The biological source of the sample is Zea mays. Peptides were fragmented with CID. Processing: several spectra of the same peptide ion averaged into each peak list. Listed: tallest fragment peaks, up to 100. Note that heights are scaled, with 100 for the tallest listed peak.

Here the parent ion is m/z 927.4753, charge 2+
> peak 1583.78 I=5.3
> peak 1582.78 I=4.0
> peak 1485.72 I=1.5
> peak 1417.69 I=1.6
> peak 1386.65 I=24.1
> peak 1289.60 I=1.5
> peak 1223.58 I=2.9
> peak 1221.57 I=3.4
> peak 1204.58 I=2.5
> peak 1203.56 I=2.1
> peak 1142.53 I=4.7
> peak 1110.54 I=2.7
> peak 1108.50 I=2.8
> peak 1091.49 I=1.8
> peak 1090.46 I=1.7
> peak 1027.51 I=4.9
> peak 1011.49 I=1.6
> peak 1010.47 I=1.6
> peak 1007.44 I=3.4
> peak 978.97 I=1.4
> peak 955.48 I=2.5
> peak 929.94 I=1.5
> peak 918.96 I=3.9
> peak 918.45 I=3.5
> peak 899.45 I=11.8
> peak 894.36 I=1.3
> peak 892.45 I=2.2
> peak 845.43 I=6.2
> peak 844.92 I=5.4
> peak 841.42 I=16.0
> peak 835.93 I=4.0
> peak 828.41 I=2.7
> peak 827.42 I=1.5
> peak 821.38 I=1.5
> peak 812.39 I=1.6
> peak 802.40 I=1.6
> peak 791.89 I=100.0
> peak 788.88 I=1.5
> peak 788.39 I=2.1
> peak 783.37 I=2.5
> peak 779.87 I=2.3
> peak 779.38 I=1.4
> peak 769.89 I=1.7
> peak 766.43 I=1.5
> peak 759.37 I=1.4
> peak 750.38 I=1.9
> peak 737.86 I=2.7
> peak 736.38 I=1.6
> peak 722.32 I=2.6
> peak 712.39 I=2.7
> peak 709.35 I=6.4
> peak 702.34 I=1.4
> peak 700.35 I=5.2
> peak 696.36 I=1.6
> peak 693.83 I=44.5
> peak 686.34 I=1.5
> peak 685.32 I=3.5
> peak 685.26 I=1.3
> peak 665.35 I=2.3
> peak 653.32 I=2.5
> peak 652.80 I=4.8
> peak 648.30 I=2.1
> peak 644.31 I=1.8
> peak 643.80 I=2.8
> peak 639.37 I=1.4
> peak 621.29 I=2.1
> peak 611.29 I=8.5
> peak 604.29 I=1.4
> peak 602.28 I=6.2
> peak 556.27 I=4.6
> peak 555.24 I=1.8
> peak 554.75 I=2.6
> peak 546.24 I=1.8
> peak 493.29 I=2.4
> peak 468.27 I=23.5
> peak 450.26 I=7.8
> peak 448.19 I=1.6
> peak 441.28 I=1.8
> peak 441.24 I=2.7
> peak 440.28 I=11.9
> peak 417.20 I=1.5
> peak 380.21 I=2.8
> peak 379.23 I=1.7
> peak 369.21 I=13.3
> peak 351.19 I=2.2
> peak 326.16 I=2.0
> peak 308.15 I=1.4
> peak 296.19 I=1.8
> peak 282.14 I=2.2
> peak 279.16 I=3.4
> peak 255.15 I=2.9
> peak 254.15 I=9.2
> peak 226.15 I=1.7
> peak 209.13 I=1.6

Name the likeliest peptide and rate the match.
ATVPVPFDQPHGDITLF (almost certain, 99%)

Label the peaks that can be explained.
254.15 = b3-H2O+, 255.15 = b3-H2O+ iso1, 279.16 = y2+, 369.21 = b4+, 380.21 = y3+, 440.28 = a5+, 441.24 = int. PVPF, 450.26 = b5-H2O+, 468.27 = b5+, 493.29 = y4+, 556.27 = int. PVPFD, 621.29 = int. PHGDIT, 665.35 = y6+, 685.32 = y12-NH3++, 693.83 = y12++, 712.39 = b7+, 722.32 = int. PFDQPH, 737.86 = b14++, 779.38 = b15-H2O++, 779.87 = b15-NH3++, 783.37 = y14-NH3++, 788.39 = b15++, 788.88 = b15++ iso1, 791.89 = y14++, 802.40 = y7+, 827.42 = b8+, 835.93 = b16-H2O++, 841.42 = y15++, 844.92 = b16++, 899.45 = y8+, 918.45 = parent-H2O++, 918.96 = parent-NH3++, 955.48 = b9+, 1010.47 = y9-NH3+, 1027.51 = y9+, 1142.53 = y10+, 1289.60 = y11+, 1386.65 = y12+, 1485.72 = y13+, 1582.78 = y14+, 1583.78 = y14+ iso1

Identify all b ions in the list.
b4, b5, b7, b8, b9, b14, b15 and b16.

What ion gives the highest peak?
That peak, m/z 791.89, is y14++: the last 14 residues (PVPFDQPHGDITLF), charge 2+.

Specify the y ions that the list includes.
y2, y3, y4, y6, y7, y8, y9, y10, y11, y12, y13, y14 and y15.

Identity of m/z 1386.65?
Assignment for m/z 1386.65: y12+, i.e. the last 12 residues (PFDQPHGDITLF), charge 1+.